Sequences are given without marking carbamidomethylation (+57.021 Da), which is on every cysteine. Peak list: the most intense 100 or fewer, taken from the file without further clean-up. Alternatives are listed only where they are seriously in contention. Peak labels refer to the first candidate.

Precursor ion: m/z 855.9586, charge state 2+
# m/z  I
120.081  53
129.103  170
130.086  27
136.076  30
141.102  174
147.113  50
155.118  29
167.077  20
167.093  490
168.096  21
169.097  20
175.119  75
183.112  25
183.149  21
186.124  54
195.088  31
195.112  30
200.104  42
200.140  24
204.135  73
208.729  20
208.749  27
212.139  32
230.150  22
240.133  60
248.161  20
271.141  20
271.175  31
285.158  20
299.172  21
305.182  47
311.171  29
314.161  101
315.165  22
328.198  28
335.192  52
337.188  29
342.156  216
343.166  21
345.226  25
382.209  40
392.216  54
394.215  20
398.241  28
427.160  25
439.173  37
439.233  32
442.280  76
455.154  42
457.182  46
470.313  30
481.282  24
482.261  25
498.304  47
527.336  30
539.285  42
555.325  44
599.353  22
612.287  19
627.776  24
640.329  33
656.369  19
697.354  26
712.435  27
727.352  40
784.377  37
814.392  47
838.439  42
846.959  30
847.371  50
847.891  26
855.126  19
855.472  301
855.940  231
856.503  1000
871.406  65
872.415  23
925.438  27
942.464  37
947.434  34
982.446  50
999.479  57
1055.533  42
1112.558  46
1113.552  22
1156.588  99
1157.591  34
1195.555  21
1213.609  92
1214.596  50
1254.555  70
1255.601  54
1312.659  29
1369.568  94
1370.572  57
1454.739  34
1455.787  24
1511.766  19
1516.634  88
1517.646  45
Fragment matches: no ion series assigned
Putative peptide: no peptide assigned

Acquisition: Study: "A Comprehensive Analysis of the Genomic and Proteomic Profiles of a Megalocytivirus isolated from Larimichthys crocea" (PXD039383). Species sampled: Megalocytivirus sp. Recorded for this sample: strain: FD201807; material: supernatant of virus-infected cells; genome: OQ475017. The digesting enzyme was trypsin. For these measurements the instrument was Q Exactive HF and fragmentation was done by HCD.